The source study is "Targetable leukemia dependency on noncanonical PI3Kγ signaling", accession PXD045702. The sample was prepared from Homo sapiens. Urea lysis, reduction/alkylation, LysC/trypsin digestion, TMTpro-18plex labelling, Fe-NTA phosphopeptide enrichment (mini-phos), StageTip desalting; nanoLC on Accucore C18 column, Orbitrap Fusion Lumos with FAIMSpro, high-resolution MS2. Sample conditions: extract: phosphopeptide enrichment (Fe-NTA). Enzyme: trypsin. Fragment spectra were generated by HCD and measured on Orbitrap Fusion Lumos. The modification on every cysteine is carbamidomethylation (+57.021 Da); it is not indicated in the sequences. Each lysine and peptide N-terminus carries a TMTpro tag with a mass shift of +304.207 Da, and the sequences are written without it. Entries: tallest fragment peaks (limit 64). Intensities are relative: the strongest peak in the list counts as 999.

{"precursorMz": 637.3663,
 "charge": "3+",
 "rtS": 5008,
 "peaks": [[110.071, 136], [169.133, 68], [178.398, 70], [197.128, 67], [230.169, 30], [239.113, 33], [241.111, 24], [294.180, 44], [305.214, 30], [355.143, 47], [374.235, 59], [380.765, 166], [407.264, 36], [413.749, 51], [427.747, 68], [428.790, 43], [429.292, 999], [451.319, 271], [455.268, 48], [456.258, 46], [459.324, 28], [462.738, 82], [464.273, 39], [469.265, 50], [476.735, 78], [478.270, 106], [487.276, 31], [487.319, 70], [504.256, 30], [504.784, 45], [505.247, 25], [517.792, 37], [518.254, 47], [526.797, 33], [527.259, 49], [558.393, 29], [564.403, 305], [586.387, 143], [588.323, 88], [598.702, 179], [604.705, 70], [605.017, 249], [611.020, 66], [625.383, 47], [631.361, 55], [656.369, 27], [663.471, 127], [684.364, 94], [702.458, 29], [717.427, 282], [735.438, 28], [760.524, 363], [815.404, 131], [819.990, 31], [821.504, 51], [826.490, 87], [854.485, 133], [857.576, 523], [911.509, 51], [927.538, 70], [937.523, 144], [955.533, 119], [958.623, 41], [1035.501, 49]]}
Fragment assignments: immonium H at 110.071 | internal-PV-CO at 169.133 | internal-PV at 197.128 | internal-HT at 239.113 | internal-PPV at 294.180 | cleaved tag at 305.214 | y4^2 at 380.765 | internal-PPVL at 407.264 | b5-H3PO4^2 at 427.747 | y5^2 at 429.292 | y1 at 451.319 | b5^2 at 476.735 | b6-H3PO4^2 at 478.270 | b2-H3PO4 at 487.319 | b6-H2O^2 at 518.254 | b7-H3PO4^2 at 526.797 | b6^2 at 527.259 | y2 at 564.403 | b3-H3PO4 at 586.387 | p-H3PO4^3 at 604.705 | p-H2O^3 at 631.361 | a3 at 656.369 | y3 at 663.471 | b3 at 684.364 | b4-H3PO4 at 717.427 | y4 at 760.524 | b4 at 815.404 | b5-H3PO4 at 854.485 | y5 at 857.576 | b6-H3PO4 at 955.533 | y6 at 958.623 | b6-H2O at 1035.501
Interpretation: S[+79.9663]LVMHTPPVLK
Match confidence: secure, 99%
Molecular formula: C72[13C]14H147N16[15N]4O23PS
Intensity explained: 71%
Bond coverage: 8 of 10
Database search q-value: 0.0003
Protein: Proliferation marker protein Ki-67 (MKI67, P46013)
Protein positions: 538-548
Organism: Homo sapiens
Neutral mass: 1909.077 Da
Residues whose order the peaks leave open: S1-V3